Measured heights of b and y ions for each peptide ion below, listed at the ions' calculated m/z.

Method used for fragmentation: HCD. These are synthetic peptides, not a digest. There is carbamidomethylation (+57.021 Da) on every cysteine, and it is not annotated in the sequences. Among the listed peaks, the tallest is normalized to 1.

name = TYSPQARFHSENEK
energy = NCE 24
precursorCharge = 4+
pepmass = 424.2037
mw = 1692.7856
       mz         I     label
  147.113      0.04        y1
  265.118      0.09        b2
  390.198      0.02        y3
  415.871      0.03    y10+++
  448.221      0.55    y11+++
  477.232      1.00    y12+++
  531.587      0.10    y13+++
  559.273      0.13      y9++
  606.273      0.07        y5
  623.302      0.17     y10++
  671.829      0.27     y11++
  715.345      0.04     y12++

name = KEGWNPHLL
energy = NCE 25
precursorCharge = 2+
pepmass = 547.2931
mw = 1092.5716
       mz         I     label
  132.102      0.01        y1
  245.186      0.17        y2
  258.145      0.04        b2
  315.166      0.01        b3
  382.245      0.06        y3
  425.204      0.84      b7++
  479.298      0.23        y4
  481.746      1.00      b8++
  501.246      0.04        b4
  593.341      0.04        y5
  615.289      0.09        b5
  712.341      0.06        b6
  779.420      0.02        y6
  836.441      0.23        y7
  849.400      0.33        b7
  962.484      0.01        b8
  965.484      0.25        y8

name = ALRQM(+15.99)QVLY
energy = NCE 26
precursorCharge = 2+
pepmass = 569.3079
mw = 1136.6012
       mz         I     label
  182.081      0.31        y1
  185.128      0.02        b2
  295.165      0.50        y2
  308.665      0.01      b5++
  341.230      0.04        b3
  372.695      0.42      b6++
  394.234      0.01        y3
  422.229      1.00      b7++
  469.288      0.02        b4
  478.771      0.32      b8++
  616.324      0.08        b5
  744.382      0.28        b6
  843.451      0.99        b7
  953.487      0.03        y7
  956.535      0.30        b8

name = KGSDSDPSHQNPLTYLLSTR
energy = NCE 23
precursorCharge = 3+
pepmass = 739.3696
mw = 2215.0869
       mz         I     label
  175.119      0.03        y1
  186.124      0.02        b2
  363.199      0.11        y3
  388.183      0.05        b4
  456.196      0.03      b9++
  476.283      0.13        y4
  520.226      0.46     b10++
  532.311      0.14      y9++
  577.247      0.97     b11++
  589.367      0.09        y5
  590.242      0.59        b6
  625.773      0.11     b12++
  653.362      0.12     y11++
  682.315      0.28     b13++
  721.891      0.10     y12++
  732.839      0.21     b14++
  752.430      0.15        y6
  813.934      1.00     y14++
  853.478      0.23        y7
  870.913      0.10     b16++
  911.385      0.14        b9
  914.963      0.10     y16++
  927.455      0.08     b17++
  966.562      0.07        y8
 1015.993      0.13     y18++
 1044.503      0.31     y19++
 1063.615      0.45        y9
 1153.487      0.04       b11
 1177.658      0.22       y10

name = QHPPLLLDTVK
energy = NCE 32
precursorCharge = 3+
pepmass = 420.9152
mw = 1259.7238
       mz         I     label
  147.113      0.36        y1
  230.619      0.04      b4++
  246.181      0.27        y2
  266.125      0.31        b2
  287.161      0.03      b5++
  288.174      0.04      y5++
  347.229      0.39        y3
  363.178      0.26        b3
  449.784      0.02      y8++
  460.230      0.36        b4
  462.256      0.71        y4
  498.310      0.06      y9++
  573.314      0.54        b5
  575.340      1.00        y5
  686.398      0.19        b6
  688.424      0.45        y6
  801.508      0.03        y7
  898.561      0.04        y8
  995.614      0.02        y9

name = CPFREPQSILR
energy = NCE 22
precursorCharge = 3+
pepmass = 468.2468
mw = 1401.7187
       mz         I     label
  175.119      0.06        y1
  201.147      0.01      y3++
  244.663      0.04      y4++
  258.091      0.09        b2
  281.134      0.02      b4++
  288.203      0.11        y2
  345.655      0.15      b5++
  357.219      0.21      y6++
  394.181      0.11      b6++
  401.287      0.12        y3
  405.159      0.06        b3
  458.211      0.31      b7++
  488.319      0.66        y4
  499.791      0.28      y8++
  501.727      0.06      b8++
  558.269      0.02      b9++
  573.325      0.98      y9++
  614.811      0.02     b10++
  616.378      0.10        y5
  621.851      1.00     y10++
  690.303      0.07        b5
  713.430      0.10        y6
  787.356      0.02        b6
  842.473      0.02        y7

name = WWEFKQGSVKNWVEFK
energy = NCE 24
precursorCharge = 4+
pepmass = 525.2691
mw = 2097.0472
       mz         I     label
  147.113      0.05        y1
  294.181      0.23        y2
  373.166      0.10        b2
  411.711      0.03      y6++
  423.224      0.06        y3
  441.235      0.03    y11+++
  475.758      0.04      y7++
  483.933      0.03    y12+++
  502.208      0.05        b3
  522.292      0.08        y4
  532.956      0.16    y13+++
  568.809      0.01      y9++
  575.970      0.35    y14+++
  597.319      0.19     y10++
  602.298      0.03    b14+++
  637.997      0.67    y15+++
  649.277      0.03        b4
  651.321      1.00    b15+++
  661.349      0.13     y11++
  708.372      0.06        y5
  725.396      0.03     y12++
  798.930      0.05     y13++
  822.414      0.06        y6
  863.452      0.03     y14++
  950.509      0.01        y7

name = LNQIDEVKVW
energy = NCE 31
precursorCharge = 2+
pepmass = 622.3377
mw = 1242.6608
       mz         I     label
  205.097      0.57        y1
  228.134      0.66        b2
  304.166      0.36        y2
  356.193      1.00        b3
  432.261      0.59        y3
  469.277      0.07        b4
  531.329      0.26        y4
  660.372      0.14        y5
  775.398      0.67        y6
  888.483      0.27        y7
 1016.541      0.20        y8
 1039.578      0.19        b9
 1130.584      0.09        y9

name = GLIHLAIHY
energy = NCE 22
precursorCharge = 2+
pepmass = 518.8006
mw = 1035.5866
       mz         I     label
  171.113      0.05        b2
  182.081      0.06        y1
  284.197      0.07        b3
  319.140      0.21        y2
  377.206      0.49      y6++
  421.256      0.16        b4
  428.264      1.00      b8++
  432.224      0.05        y3
  433.748      0.50      y7++
  490.290      0.04      y8++
  503.261      0.21        y4
  534.340      0.15        b5
  605.377      0.10        b6
  616.345      0.25        y5
  718.461      0.25        b7
  753.404      0.37        y6
  855.520      0.05        b8
  866.488      0.08        y7